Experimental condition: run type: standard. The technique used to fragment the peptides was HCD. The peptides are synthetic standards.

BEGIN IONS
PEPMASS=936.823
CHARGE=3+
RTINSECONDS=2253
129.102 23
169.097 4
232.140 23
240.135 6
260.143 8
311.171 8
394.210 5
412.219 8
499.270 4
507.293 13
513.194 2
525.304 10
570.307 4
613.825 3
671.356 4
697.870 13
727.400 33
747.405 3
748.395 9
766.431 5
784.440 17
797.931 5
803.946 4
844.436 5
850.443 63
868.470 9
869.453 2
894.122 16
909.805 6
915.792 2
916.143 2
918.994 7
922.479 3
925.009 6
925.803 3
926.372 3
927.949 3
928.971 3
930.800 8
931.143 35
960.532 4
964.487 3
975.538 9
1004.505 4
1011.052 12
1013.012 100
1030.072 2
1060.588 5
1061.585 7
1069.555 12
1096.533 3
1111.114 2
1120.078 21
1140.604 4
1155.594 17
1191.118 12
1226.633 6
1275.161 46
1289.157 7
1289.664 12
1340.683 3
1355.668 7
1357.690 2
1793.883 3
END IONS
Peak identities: y_2 +GR = 232.14, y_9 = 869.45, y_14(2+) = 727.40, y_18(2+) = 928.97, y_19(2+) +A = 964.49, y_20(2+) +P = 1013.01, y_21(2+) +I = 1069.56, y_22(2+) +T = 1120.08, y_23(2+) +A = 1155.59, y_24(2+) +A = 1191.12, y_25(2+) +A = 1226.63, y_26(2+) +P = 1275.16, y_26(3+) = 850.44, y_27(2+) +M = 1340.68, y_27(3+) = 894.12, b_2 +KM = 260.14, b_5 +PAA = 499.27, b_6 +A = 570.31, b_7 +T = 671.36, b_8 +I = 784.44, b_14 = 1355.67, b_26(2+) = 1289.16, y_20-NH3(2+) = 1004.51, b_8-H2O = 766.43, precursor-NH3(3+) = 931.14, PA internal = 169.10, PAA internal = 240.14, PAAA internal = 311.17, PAAAT internal = 412.22, PAAATI internal = 525.30, b_26(2+) M+1 = 1289.66
Plausible peptides:
  KMPAAATIPANSSDAPFIRPGPGTLDGR - 0.90
Calculated mass: 2807.4388 Da; Backbone bonds with an ion: 13 of 27; Precursor neutral mass: 2807.447 Da; Stretches of unproven order: N11-D14, A15-R19, P20-D26, G27-R28